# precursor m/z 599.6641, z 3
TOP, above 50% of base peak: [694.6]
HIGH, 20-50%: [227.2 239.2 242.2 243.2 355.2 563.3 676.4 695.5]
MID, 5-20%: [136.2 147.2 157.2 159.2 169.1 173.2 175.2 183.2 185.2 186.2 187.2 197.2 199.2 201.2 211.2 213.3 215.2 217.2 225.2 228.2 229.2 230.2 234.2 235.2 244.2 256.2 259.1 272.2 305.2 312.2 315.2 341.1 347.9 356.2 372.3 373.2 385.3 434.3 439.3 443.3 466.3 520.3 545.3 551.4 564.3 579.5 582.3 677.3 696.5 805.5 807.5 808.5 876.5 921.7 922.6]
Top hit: VRPLLDINAELEEASK, 99%
Modified residues: none
Theoretical neutral mass: 1795.9680 Da
Precursor mass error: +1.4 ppm
Backbone bonds with an ion: 13 of 15
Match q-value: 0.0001
Protein: Splicing factor 3A subunit 3 isoform X1 (413963, A0A7M7R6U4)
Taxon: Apis mellifera
Observed mass: 1795.970 Da
Order not fixed by the main ion series: V1-R2, P3-L4
Fragment matches: y1 (147.2), y2-NH3 (217.2), y2 (234.2), b2 (256.2), y3 (305.2), b6^2+ (347.9), y4 (434.3), b4 (466.3), y5-H2O (545.3), a5 (551.4), y5 (563.3), y5 M+1 (564.3), b5 (579.5), y6 (676.4), y6 M+1 (677.3), b6 (694.6), b6 M+1 (695.5), y7 (805.5), b7 (807.5), y8 (876.5), b8 (921.7), b8 M+1 (922.6)

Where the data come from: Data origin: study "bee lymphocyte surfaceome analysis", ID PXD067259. Species of origin: Apis mellifera. The study maps the cell surface proteome (surfaceome) of honey bee hemocytes to catalogue proteins that mediate immune cell interactions. Hemocytes were shaved with trypsin to release surface peptides, which were analysed by shotgun proteomics alongside transcriptomics. Experimental condition: material: hemocytes; extract: cell-surface tryptic shaving peptides. For digestion, trypsin was used. Instrument and fragmentation method: Orbitrap Exploris 240, HCD. The fragment scans are low resolution (about ±0.5 m/z).